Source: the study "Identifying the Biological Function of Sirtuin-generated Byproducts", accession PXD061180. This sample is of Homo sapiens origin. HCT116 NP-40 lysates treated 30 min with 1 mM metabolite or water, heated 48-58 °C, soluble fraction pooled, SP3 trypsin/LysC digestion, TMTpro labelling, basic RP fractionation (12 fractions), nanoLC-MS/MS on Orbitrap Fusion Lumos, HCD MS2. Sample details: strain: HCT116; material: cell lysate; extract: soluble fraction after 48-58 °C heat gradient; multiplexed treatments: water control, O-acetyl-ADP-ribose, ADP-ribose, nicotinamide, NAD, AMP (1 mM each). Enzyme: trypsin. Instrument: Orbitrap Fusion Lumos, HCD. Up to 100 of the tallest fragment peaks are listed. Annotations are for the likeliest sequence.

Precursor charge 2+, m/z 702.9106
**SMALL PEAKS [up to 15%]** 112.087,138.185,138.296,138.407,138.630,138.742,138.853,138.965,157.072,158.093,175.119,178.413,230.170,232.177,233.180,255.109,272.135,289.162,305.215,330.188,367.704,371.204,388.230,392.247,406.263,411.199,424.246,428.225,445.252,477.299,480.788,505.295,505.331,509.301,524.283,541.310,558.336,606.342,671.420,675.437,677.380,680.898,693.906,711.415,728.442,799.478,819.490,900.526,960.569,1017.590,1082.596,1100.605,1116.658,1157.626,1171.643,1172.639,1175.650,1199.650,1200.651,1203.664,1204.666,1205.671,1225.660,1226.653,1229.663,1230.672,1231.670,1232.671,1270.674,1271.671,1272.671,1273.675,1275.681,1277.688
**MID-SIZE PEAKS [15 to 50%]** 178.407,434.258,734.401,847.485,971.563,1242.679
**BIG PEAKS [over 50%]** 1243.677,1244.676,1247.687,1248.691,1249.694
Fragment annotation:
971.563  y10
847.485  b6
734.401  b5
434.258  b1
175.119  y1
1017.590  b8
900.526  y9
960.569  b7
272.135  y2-NH3
693.906  precursor-H2O 2+
799.478  y8
728.442  y7
505.295  b2
606.342  b3
445.252  y4
677.380  b4
558.336  y5
1116.658  b9
819.490  a6
428.225  y4-NH3
406.263  a1
305.215  whole tag
289.162  y2
541.310  y5-NH3
671.420  y6
158.093  y1-NH3
388.230  y3
371.204  y3-NH3
711.415  y7-NH3
112.087  Imm-R-NH3
477.299  a2
Leading candidate: (tmtpro)-EATAGIIGVNR, probability 0.99
Calculated mass: 1403.8057 Da
Error: +0.7 ppm
Intensity explained: 29%
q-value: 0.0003
From protein: Clathrin heavy chain 1 (CLTC, Q00610)
Residues: 310-320
Peptide ends: one end was not made by the enzyme
Order not fixed by the main ion series: none